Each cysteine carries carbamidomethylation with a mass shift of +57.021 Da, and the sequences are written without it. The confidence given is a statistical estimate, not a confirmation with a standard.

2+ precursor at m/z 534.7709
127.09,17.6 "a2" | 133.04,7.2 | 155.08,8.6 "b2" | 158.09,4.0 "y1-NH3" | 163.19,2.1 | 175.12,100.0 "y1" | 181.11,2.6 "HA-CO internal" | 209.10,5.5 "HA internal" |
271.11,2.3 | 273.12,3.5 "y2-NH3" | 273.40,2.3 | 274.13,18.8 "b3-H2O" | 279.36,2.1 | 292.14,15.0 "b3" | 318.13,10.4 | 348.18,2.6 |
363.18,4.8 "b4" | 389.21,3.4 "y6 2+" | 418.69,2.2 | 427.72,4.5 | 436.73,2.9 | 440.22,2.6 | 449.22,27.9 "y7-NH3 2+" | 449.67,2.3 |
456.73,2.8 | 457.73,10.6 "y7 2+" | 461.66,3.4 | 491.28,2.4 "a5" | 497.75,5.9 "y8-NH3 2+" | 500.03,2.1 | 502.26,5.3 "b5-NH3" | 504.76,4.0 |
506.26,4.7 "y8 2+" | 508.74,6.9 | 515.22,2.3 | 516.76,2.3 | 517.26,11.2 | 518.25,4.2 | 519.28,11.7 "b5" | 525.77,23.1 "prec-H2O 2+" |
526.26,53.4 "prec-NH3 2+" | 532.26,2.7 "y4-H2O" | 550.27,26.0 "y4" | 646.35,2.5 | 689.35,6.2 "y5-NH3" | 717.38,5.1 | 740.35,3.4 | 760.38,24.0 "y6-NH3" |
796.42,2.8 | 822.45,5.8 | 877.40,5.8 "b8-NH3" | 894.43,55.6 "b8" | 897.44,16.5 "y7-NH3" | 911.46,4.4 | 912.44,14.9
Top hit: GPHARPYDR, confident, 99%
Mods: none
Molecular formula: C46H69N17O13
Theoretical neutral mass: 1067.5261 Da
Precursor error: +1.1 ppm
Intensity explained: 79%
Bond coverage: 6 of 8
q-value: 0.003
From protein: La-related protein 1-like (LOC113508673, A0A7E5X2W4)
Location: 1202-1210
Protein's organism: Trichoplusia ni
Neutral mass: 1067.527 Da
Order not fixed by the main ion series: P6-D8

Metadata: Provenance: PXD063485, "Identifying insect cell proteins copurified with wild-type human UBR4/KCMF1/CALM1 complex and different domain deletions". The material is from Trichoplusia ni. Recorded for this sample: strain: High Five cells; material: purified recombinant human UBR4/KCMF1/CALM1 complex with copurified insect proteins; extract: HisTrap affinity and size-exclusion purification. Digestion enzyme: trypsin. Measured on Orbitrap Exploris 480 (HCD).